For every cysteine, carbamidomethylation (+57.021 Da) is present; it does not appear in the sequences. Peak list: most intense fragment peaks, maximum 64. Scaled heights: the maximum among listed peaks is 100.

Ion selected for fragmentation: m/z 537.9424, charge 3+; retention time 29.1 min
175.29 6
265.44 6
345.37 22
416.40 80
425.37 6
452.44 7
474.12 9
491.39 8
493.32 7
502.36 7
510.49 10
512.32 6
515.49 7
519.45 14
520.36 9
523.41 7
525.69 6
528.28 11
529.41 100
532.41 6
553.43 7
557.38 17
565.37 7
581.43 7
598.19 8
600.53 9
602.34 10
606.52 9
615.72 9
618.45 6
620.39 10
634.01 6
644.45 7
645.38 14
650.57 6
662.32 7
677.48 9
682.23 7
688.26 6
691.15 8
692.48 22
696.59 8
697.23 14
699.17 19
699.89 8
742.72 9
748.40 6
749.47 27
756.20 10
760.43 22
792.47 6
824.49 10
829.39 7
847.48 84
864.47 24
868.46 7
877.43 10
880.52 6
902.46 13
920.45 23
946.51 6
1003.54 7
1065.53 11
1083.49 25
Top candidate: TNKFEQDGYLAAVR (confident, 99%)
Mods: none; Elemental formula: C71H110N20O23; Share of listed intensity explained: 56%; Bonds covered: 11 of 13; Observed mass: 1610.805 Da
What each peak is: 175.29 [y1] | 345.37 [y3] | 416.40 [y4] | 491.39 [b4] | 529.41 [y5] | 602.34 [b5-18] | 620.39 [b5] | 692.48 [y6] | 699.17 [y12^2+] | 748.40 [b6] | 749.47 [y7] | 756.20 [y13^2+] | 847.48 [y8-17] | 864.47 [y8] | 902.46 [b8-18] | 920.45 [b8] | 1065.53 [b9-18] | 1083.49 [b9]

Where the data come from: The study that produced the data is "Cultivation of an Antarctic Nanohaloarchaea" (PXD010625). Recorded for this sample: run type: fraction series; organism: Candidatus Nanohaloarchaeum antarcticus with Halorubrum lacusprofundi (enrichment co-culture); material: cells (whole cell protein extract); extract: SDS-PAGE gel slice, in-gel trypsin digest; fraction: gel slice below 52 kDa. Protease used: trypsin. MS instrument: Orbitrap Fusion Lumos. The fragment scans are low resolution (about ±0.5 m/z).